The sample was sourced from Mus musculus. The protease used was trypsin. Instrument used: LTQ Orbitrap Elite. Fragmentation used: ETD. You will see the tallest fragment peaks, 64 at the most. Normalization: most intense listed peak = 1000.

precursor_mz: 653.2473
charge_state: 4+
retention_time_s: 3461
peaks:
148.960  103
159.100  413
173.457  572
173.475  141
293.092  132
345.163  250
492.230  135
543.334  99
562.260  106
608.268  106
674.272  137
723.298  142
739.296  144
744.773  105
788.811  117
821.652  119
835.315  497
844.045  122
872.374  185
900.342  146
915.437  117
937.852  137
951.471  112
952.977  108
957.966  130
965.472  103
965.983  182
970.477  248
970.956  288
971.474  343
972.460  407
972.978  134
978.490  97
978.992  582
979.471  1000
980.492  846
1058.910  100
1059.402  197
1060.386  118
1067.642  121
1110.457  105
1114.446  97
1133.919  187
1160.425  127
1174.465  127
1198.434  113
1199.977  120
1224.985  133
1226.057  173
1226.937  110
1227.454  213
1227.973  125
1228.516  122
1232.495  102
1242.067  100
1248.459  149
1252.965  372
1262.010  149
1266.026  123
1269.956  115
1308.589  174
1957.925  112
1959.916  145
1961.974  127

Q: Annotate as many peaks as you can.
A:
  159.100 z1 +R
  345.163 z3 +EG
  492.230 z4 +F
  739.296 z6 +SC[Carbamidomethyl]
  1058.910 z18(2+)
  293.092 c2 +C[Carbamidomethyl]D
  608.268 c5 +TTL
  723.298 c6 +D
  1174.465 c10
  744.773 c13(2+) +C[Carbamidomethyl]PG
  1060.386 c18(2+)
  1133.919 c19(2+) +F
  1198.434 c20(2+) +E
  1226.937 c21(2+) +G

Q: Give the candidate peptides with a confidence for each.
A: C[Carbamidomethyl]DTTLDC[Carbamidomethyl]GHPC[Carbamidomethyl]PGSC[Carbamidomethyl]HSC[Carbamidomethyl]FEGR 99%

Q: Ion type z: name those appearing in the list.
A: z1, z3, z4, z6 and z18.